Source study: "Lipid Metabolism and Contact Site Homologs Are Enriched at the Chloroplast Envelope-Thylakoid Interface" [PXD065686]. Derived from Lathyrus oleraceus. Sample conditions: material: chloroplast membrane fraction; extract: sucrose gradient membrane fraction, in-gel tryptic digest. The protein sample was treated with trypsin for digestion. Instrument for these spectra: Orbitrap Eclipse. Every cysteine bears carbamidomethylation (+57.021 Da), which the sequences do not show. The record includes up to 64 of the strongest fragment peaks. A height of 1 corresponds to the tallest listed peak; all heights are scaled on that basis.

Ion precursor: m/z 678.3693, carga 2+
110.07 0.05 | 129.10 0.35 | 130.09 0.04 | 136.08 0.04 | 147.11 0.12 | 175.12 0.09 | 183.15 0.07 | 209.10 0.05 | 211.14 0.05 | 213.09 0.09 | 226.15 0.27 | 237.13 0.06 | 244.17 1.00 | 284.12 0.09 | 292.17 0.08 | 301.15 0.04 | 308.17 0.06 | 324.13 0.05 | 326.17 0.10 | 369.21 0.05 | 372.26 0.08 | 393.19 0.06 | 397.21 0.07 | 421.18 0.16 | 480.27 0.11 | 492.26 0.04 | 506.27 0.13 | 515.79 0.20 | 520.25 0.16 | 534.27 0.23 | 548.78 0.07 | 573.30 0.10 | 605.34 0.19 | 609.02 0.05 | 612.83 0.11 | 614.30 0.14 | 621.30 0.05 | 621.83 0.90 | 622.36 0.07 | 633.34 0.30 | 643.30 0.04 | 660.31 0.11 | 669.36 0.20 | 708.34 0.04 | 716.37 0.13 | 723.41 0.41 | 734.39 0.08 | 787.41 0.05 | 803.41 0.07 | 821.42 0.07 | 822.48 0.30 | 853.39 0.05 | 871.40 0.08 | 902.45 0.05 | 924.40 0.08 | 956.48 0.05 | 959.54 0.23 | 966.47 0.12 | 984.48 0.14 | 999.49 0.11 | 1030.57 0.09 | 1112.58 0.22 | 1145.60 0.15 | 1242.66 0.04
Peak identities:
y1 +K 147.11
y2 +P 244.17
y3 +K 372.26
y5 +SY 622.36
y6 +T 723.41
y7 +V 822.48
y8 +H 959.54
y8 2+ 480.27
y9 +A 1030.57
y9 2+ 515.79
y10 +D 1145.60
y10 2+ 573.30
y11 +P 1242.66
y11 2+ 621.83
b2 +LP 211.14
b3 +D 326.17
b4 +A 397.21
b5 +H 534.27
b6 +V 633.34
b7 +T 734.39
b8 +S 821.42
b9 +Y 984.48
b10 +K 1112.58
y1-H2O 129.10
y1-NH3 130.09
y2-H2O 226.15
y5-NH3 605.34
y11-H2O 2+ 612.83
b6-H2O 2+ 308.17
b7-H2O 716.37
b8-H2O 803.41
b9-H2O 966.47
a2 183.15
a4 369.21
a5 506.27
a9 956.48
AH internal 209.10
PD internal 213.09
HV internal 237.13
PDA internal 284.12
YK internal 292.17
DAH internal 324.13
PDAH internal 421.18
PDAHV internal 520.25
PDAHVT internal 621.30
H immonium 110.07
Y immonium 136.08
Top hit: LPDAHVTSYKPK
Conf.: confident
Calculated mass: 1354.7245 Da; Matched intensity: 85%; Bond coverage: 11 of 11; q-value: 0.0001; Observed mass: 1354.724 Da